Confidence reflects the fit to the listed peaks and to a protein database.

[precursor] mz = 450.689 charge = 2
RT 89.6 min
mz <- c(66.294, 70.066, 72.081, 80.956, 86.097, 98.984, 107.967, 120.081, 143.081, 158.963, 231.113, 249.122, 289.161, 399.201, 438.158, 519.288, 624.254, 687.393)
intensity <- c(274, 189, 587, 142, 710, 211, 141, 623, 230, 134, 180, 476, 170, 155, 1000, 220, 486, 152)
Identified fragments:
y3	289.16
y4	438.16
y6	624.25
a2	249.12
imm(V)	72.08
imm(F)	120.08
Best candidate: EFSVC(mmts)GGR
Probability correct: 90%
PTMs: methylthio (MMTS) blocking on C5
Theoretical neutral mass: 899.3630 Da
Cleavages seen: 3 of 7
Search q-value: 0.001
Observed mass: 899.363 Da
Stretches of unproven order: E1-F2, S3-V4, G6-R8

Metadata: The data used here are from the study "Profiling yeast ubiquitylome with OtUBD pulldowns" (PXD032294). The sample was taken from Saccharomyces cerevisiae. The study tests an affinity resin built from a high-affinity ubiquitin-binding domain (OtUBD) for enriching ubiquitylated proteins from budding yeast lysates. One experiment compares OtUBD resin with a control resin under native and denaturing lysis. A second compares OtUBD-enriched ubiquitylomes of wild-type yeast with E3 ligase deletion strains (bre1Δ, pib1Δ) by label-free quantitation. Experimental condition: material: whole cell lysate, affinity pulldown eluate; medium: YPD; time: mid-exponential phase. The peptides result from digestion with trypsin. Spectra from Q Exactive.